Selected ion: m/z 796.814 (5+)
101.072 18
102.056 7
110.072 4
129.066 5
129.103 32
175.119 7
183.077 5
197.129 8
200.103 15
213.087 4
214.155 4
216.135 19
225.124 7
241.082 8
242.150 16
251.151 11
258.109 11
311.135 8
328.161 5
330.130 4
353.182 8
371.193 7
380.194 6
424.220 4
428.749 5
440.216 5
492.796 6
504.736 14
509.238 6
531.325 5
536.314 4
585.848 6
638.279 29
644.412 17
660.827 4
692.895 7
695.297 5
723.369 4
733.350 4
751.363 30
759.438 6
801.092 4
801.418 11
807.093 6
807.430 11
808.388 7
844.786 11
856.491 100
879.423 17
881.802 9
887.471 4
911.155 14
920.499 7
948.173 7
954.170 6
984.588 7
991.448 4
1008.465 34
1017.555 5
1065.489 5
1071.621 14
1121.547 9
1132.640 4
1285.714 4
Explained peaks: [(175.119, "y1"), (531.325, "y5"), (644.412, "y6"), (759.438, "y7"), (856.491, "y8"), (428.749, "y8²⁺"), (984.588, "y9"), (492.796, "y9²⁺"), (1071.621, "y10"), (536.314, "y10²⁺"), (585.848, "y11²⁺"), (1285.714, "y12"), (692.895, "y13²⁺"), (1017.555, "y18²⁺"), (807.093, "y21³⁺"), (844.786, "y22³⁺"), (887.471, "y23³⁺"), (911.155, "y24³⁺"), (251.151, "b2"), (380.194, "b3"), (509.238, "b4"), (638.279, "b5"), (751.363, "b6"), (879.423, "b7"), (440.216, "b7²⁺"), (1008.465, "b8"), (504.736, "b8²⁺"), (1121.547, "b9"), (660.827, "b11²⁺"), (733.350, "b6-H2O"), (991.448, "b8-NH3"), (723.369, "a6"), (200.103, "QA internal"), (213.087, "PD internal"), (214.155, "IQ-CO internal"), (216.135, "SK internal"), (242.150, "IQ internal"), (258.109, "QE internal"), (328.161, "QAQ internal"), (330.130, "DVD internal"), (353.182, "EIQ-H2O internal"), (371.193, "EIQ internal"), (101.072, "immonium Q"), (102.056, "immonium E"), (110.072, "immonium H"), (807.430, "y21³⁺ isotope")]
Ranked matches:
1. LHEEEIQELQAQIQEQH[+57.0215]VQIDVDVSKPDLTAALR 65%
Neutral mass: 3979.034 Da

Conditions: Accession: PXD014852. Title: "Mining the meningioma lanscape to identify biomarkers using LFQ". Source species: Homo sapiens. Protein digestion was performed with trypsin. The measurements used Q Exactive as the mass spectrometer and HCD for fragmentation.